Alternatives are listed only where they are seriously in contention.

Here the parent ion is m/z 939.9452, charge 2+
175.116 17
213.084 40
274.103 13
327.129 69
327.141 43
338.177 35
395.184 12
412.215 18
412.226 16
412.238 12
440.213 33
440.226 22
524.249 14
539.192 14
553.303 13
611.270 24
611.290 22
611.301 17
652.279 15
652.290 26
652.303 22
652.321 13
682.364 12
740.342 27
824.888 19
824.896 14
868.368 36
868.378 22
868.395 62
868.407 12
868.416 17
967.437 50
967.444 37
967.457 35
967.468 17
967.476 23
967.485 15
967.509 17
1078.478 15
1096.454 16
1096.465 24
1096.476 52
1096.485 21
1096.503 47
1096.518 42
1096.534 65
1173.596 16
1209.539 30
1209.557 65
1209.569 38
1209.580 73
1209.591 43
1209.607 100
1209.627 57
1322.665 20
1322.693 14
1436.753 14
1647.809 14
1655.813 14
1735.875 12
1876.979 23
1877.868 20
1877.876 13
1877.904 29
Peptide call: ETPDNILEVQESGEYR (high)
PTMs: none
Formula: C79H123N21O32
Bonds covered: 11 of 15
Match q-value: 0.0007
Protein match: Fc receptor-like protein 5 (FCRL5, Q96RD9)
Protein's organism: Homo sapiens
Assigned peaks:
| m/z | ion |
|---|---|
| 175.116 | y1 |
| 338.177 | y2 |
| 524.249 | y4 |
| 611.270 | y5 |
| 740.342 | y6 |
| 868.378 | y7 |
| 967.444 | y8 |
| 1096.485 | y9 |
| 1209.580 | y10 |
| 1322.665 | y11 |
| 824.896 | y14++ |
| 1078.478 | y9-H2O |
| 213.084 | b2-H2O |
| 539.192 | b5-H2O |
| 652.290 | b6-H2O |
| 274.103 | int(ESG) |
| 327.129 | int(PDN) |
| 440.213 | int(PDNI) |
| 553.303 | int(PDNIL) |

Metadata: Sample species: Homo sapiens. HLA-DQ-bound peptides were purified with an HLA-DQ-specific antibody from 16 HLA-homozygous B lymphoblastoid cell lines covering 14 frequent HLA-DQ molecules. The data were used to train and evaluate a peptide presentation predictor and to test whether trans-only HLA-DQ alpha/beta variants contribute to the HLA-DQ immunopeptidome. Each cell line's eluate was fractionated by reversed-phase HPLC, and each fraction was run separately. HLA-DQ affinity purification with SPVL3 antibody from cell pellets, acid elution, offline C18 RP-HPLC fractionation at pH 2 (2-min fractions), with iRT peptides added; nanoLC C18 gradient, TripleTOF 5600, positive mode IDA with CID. Sample conditions: run type: fraction series; strain: IHW09075; material: HLA-homozygous B lymphoblastoid cells; medium: RPMI with 15% fetal bovine serum and sodium pyruvate; extract: HLA-DQ-bound peptides (SPVL3 antibody affinity eluate); fraction: RP-HPLC fraction 21. Data were acquired on peptides that had not been treated with a protease. Analysis was carried out on TripleTOF 5600.